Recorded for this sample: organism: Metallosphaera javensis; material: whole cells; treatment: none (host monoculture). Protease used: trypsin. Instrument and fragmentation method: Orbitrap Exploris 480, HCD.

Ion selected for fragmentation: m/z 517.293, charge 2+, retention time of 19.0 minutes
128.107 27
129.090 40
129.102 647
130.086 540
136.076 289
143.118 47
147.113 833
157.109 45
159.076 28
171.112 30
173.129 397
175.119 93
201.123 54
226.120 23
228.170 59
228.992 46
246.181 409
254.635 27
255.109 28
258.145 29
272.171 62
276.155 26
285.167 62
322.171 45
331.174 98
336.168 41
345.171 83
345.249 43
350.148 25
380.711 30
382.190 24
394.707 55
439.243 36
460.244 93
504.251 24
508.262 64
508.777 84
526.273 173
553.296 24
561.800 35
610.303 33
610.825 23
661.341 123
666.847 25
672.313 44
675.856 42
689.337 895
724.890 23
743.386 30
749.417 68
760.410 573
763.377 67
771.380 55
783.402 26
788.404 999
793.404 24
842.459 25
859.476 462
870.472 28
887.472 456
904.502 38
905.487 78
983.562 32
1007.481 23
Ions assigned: 788.404 b7 | 689.337 b6 | 147.113 y1 | 129.102 y1-18 | 760.410 a7 | 130.086 y1-17 | 859.476 a8 | 887.472 b8 | 246.181 y2 | 136.076 imm. Y | 526.273 b5 | 661.341 a6 | 508.777 p-17^2 | 345.171 b6^2 | 749.417 y7 | 508.262 b5-18 | 285.167 b2 | 228.170 y2-18 | 771.380 b7-17 | 394.707 b7^2 | 672.313 b6-17 | 345.249 y3 | 336.168 b6-18^2 | 439.243 b4 | 254.635 b5-18^2 | 226.120 internal QP
Top hit: RQPGSYVVK
Est. probability: 99%
Modified residues: none; Theoretical neutral mass: 1032.5716 Da; Matched intensity: 79%; Cleavages seen: 6 of 8; Neutral mass: 1032.571 Da